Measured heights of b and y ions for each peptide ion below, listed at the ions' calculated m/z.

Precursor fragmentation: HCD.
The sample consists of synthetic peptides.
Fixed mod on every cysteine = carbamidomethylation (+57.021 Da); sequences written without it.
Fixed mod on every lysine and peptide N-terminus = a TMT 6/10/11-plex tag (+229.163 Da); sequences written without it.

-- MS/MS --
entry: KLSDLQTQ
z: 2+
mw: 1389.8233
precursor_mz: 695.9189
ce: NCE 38
#Product m/z, Relative, Annotation
147.076, 16, y(1)
248.124, 19, y(2)
376.183, 1, y(3)
451.789, 100, b(4)²⁺
508.331, 24, b(5)²⁺
572.361, 59, b(6)²⁺
587.428, 7, b(1)
622.884, 17, b(7)²⁺
700.512, 3, b(2)
787.544, 2, b(3)
902.571, 23, b(4)
1015.655, 10, b(5)
1143.714, 10, b(6)

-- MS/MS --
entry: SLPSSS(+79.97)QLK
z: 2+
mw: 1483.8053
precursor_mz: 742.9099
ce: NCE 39
#Product m/z, Relative, Annotation
317.202, 100, b(1)
376.276, 75, y(1)
430.286, 74, b(2)
489.360, 17, y(2)
527.339, 3, b(3)
614.371, 10, b(4)
617.418, 11, y(3)
701.403, 5, b(5)

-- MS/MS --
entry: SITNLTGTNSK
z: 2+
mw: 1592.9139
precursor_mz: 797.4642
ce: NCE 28
#Product m/z, Relative, Annotation
317.202, 51, b(1)
376.276, 21, y(1)
430.286, 65, b(2)
463.308, 30, y(2)
531.334, 40, b(3)
577.351, 26, y(3)
645.377, 47, b(4)
678.398, 25, y(4)
735.420, 57, y(5)
758.461, 64, b(5)
836.468, 100, y(6)
859.509, 45, b(6)
916.530, 16, b(7)
949.552, 30, y(7)
1017.578, 11, b(8)
1063.594, 22, y(8)
1164.642, 42, y(9)